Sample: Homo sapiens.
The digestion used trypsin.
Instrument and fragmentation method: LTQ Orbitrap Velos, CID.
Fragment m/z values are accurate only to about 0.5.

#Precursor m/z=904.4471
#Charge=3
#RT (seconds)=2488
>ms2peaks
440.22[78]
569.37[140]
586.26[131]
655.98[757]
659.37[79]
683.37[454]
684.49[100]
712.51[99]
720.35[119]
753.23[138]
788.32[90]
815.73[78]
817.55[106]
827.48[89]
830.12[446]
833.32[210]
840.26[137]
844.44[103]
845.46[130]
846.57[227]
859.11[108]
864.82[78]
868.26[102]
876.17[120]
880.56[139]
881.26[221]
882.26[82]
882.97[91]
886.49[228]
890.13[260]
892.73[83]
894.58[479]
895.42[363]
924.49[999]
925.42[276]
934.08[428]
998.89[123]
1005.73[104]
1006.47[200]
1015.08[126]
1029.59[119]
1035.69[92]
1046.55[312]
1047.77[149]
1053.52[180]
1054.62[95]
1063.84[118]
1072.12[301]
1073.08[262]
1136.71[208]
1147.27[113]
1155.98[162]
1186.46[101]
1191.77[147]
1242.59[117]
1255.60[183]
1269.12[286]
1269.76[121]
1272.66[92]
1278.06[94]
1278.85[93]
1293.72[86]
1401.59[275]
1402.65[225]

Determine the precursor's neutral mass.
Neutral mass: 2710.319 Da; formula: (m/z − 1.00728) × 3.

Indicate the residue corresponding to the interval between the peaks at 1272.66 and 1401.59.
Observed difference: 128.93. Matching residue: glutamate (E). Residue mass: 129.04.

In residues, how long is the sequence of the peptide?
It has 24 residues.

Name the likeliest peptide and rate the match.
RALVEFESNPEETREPGSPPSVQR
Estimated confidence: near certain
Could also be: n/a

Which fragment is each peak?
440.22 is b4, 569.37 is b5, 586.26 is y5, 655.98 is y12^2, 683.37 is y6, 684.49 is y6 13C, 720.35 is y13^2, 827.48 is y8 or b7-18, 830.12 is b14^2, 833.32 is y15^2, 845.46 is b7, 894.58 is b15^2, 924.49 is y9, 925.42 is y9 13C, 934.08 is y17^2, 1015.08 is b18^2, 1046.55 is b9, 1053.52 is y10, 1054.62 is y10 13C, 1072.12 is y19^2, 1136.71 is y20^2, 1242.59 is y22^2, 1255.60 is b11-17, 1269.12 is b23^2 or y23-18^2, 1272.66 is b11, 1278.06 is y23^2, 1401.59 is b12, 1402.65 is b12 13C

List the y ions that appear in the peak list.
y5, y6, y9, y10, y12, y13, y15, y17, y19, y20, y22 and y23.

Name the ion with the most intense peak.
Ion: y9. m/z: 924.49. Corresponds to the last 9 residues (PGSPPSVQR), charge 1+.

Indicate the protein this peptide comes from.
Coiled-coil domain-containing protein 86 (CCDC86, Q9H6F5), residues 30 to 53.

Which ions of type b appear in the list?
b4, b5, b7, b9, b11, b12, b14, b15 and b18.